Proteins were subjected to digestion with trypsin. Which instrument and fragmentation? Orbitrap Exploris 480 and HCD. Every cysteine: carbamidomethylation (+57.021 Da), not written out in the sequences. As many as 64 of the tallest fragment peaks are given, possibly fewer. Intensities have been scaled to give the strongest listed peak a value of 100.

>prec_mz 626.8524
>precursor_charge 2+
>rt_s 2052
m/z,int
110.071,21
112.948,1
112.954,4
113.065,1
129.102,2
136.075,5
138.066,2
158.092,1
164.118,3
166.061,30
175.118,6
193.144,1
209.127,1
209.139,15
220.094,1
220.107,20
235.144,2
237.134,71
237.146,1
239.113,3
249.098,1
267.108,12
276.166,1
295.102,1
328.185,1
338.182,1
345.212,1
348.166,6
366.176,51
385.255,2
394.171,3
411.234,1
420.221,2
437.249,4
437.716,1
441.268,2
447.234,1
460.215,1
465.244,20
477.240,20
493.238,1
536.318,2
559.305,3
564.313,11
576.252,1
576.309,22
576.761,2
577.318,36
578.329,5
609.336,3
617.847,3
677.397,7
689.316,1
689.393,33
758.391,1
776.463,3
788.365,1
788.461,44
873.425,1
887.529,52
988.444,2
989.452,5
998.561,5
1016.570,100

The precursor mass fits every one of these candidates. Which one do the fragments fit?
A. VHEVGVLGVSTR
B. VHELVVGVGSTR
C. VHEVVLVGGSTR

The answer is C. b and y ions that find a matching peak: 9 for A, 11 for B and 16 for C.

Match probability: 0.99
Identified fragments:
- 1016.57: y10
- 237.13: b2
- 887.53: y9
- 366.18: b3
- 788.46: y8
- 577.32: y11²⁺
- 689.39: y7
- 576.31: y6
- 110.07: imm. H
- 477.24: y5
- 465.24: b4
- 209.14: a2
- 267.11: int(HE)
- 564.31: b5
- 677.40: b6
- 175.12: y1
- 348.17: b3-H2O
- 998.56: y10-H2O
- 437.25: a4
- 239.11: int(HE-CO)
- 617.85: precursor-H2O²⁺
- 776.46: b7
- 441.27: int(EVVL)
- 420.22: y4
- 536.32: a5
- 249.10: int(HE-H2O)
- 460.22: y5-NH3
- 158.09: y1-NH3
- 276.17: y2
- 447.23: b4-H2O
- 338.18: a3
- 328.19: int(EVV)